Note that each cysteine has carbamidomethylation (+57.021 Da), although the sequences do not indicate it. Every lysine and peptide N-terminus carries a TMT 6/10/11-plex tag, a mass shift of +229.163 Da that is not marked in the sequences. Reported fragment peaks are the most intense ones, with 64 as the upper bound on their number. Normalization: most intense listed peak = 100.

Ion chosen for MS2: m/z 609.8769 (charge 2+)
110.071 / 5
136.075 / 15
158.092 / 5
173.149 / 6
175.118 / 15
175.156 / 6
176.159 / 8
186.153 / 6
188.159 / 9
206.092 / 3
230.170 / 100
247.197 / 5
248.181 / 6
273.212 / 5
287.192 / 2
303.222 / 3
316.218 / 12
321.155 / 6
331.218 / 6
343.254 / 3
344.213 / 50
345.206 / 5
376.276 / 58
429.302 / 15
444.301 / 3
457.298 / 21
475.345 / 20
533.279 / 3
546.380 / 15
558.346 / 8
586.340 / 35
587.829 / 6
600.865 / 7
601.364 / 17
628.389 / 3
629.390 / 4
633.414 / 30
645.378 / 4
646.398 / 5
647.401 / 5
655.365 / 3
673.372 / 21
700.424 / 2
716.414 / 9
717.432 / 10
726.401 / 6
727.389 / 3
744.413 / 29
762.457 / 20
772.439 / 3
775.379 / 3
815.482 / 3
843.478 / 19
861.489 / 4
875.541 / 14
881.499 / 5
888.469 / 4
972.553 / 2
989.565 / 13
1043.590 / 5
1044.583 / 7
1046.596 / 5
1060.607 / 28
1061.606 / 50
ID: NLESAVK [99%]
Modifications: only the fixed ones | Chemical formula: C48[13C]8H97N11[15N]2O16 | Mass error: +0.6 ppm | Intensity explained: 64% | Bond coverage: 6 of 6 | Measured neutral mass: 1217.739 Da | Order taken from the database: none
What each peak is:
- 230.170: intact tag
- 376.276: y1+
- 344.213: b1+
- 586.340: b3+
- 633.414: y4+
- 744.413: b5+
- 673.372: b4+
- 457.298: b2+
- 762.457: y5+
- 475.345: y2+
- 843.478: b6+
- 601.364: precursor-NH3++
- 429.302: a2+
- 546.380: y3+
- 875.541: y6+
- 316.218: a1+
- 716.414: a5+
- 558.346: a3+
- 726.401: b5-H2O+
- 645.378: a4+
- 815.482: a6+
- 655.365: b4-H2O+
- 727.389: b5-NH3+

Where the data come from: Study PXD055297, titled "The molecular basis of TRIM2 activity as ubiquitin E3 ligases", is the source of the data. Species listed for the study: Homo sapiens and Mus musculus. Recorded for this sample: method: TMT isobaric labelling, high pH reversed-phase fractionation, nanoLC-MS/MS DDA; fraction: fraction 11. Cleaved with trypsin. Fragmentation mode: HCD.